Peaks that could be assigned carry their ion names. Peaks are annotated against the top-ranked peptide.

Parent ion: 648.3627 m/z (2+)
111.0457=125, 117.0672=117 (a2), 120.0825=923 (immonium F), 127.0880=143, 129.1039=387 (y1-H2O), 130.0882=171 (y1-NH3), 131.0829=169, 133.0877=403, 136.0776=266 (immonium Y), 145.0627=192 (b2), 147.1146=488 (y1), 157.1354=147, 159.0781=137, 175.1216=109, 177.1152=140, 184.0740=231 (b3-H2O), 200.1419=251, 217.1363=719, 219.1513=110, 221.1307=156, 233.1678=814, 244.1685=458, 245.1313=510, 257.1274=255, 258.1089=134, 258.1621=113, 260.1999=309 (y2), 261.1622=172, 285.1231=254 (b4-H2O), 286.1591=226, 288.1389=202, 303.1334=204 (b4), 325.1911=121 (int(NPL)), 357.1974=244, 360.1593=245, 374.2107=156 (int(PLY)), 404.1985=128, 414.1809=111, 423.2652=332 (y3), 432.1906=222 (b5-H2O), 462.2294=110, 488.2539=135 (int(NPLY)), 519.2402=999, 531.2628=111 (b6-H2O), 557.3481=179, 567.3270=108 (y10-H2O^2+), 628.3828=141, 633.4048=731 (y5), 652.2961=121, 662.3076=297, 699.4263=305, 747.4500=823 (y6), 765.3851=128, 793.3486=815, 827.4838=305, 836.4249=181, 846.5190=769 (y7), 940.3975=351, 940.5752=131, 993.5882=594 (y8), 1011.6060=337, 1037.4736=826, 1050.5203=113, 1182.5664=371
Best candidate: GSGTFVNPLYLK - confident
PTMs: none; Error: +14.4 ppm; Bond coverage: 8 of 11; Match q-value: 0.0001

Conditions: The enzyme used for digestion was trypsin. Instrument: Q Exactive HF-X (fragmentation by HCD).